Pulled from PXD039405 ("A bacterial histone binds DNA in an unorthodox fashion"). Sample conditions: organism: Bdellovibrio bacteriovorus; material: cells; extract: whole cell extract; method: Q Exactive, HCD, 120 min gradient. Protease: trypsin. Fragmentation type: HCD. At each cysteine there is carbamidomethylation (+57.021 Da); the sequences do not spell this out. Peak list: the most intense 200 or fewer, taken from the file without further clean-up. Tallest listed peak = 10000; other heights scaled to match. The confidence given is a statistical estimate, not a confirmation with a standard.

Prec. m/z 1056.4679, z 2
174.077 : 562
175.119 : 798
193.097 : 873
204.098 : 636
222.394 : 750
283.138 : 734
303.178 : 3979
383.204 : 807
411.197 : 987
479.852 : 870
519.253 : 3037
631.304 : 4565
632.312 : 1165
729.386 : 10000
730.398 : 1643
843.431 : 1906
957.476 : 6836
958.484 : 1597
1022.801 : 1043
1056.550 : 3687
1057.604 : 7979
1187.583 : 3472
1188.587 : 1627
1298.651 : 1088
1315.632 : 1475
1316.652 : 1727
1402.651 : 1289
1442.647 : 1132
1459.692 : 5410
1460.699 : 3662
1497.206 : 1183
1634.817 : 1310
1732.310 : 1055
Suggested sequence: GYTDDTGSQMVNNPLSEQR - high, 99%
Modifications: none
Chemical formula: C85H134N26O35S
Mass error: -0.6 ppm
Matched intensity: 57%
Bond coverage: 9 of 18
Ions assigned:
- 729.39: y6+
- 957.48: y8+
- 1459.69: y13+
- 303.18: y2+
- 1460.70: y13+ isotope
- 1187.58: y10+
- 519.25: y4+
- 843.43: y7+
- 1188.59: y10+ isotope
- 958.48: y8+ isotope
- 1315.63: y11+
- 193.10: a2+
- 175.12: y1+